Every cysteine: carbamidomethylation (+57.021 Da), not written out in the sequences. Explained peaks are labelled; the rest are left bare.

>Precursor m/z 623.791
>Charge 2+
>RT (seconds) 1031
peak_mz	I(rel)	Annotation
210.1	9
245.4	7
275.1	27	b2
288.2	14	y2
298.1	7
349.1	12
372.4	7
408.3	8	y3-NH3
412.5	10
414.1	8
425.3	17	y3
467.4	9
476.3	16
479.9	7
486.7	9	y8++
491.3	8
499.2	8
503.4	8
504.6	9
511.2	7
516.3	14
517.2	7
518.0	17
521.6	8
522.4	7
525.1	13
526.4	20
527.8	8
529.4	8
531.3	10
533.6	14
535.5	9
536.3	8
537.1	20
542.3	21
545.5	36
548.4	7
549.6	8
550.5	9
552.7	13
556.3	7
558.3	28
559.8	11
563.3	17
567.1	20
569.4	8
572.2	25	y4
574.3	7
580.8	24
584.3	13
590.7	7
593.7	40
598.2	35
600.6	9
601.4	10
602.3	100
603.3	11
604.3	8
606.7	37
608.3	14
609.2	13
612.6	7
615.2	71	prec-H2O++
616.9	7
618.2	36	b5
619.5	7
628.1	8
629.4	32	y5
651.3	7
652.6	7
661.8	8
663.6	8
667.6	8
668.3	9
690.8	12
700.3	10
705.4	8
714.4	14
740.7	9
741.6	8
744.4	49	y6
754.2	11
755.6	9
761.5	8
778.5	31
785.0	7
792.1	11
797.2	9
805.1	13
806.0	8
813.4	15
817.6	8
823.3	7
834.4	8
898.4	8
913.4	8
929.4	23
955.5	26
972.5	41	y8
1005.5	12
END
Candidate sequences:
1. NCGK[+43.0058]DGFHLR | 90%
Monoisotopic mass: 1245.5673 Da
Share of listed intensity explained: 22%
Backbone bonds with an ion: 6 of 9
Source protein: Large ribosomal subunit protein uL16 (rpl-10L, Q09533)
Residues: 79-88
Neutral mass: 1245.567 Da
Stretches of unproven order: N1-C2, G3-K4, L9-R10

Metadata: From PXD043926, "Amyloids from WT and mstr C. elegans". Sample origin: Caenorhabditis elegans. Recorded for this sample: strain: N2; genotype: wild type; material: whole worms; time: young adult; extract: amyloid enrichment (water-recovered, NaCl-precipitated insoluble fraction). Digested with trypsin. Note that the data were acquired on Orbitrap Fusion Lumos with HCD fragmentation. Fragment m/z values are accurate only to about 0.5.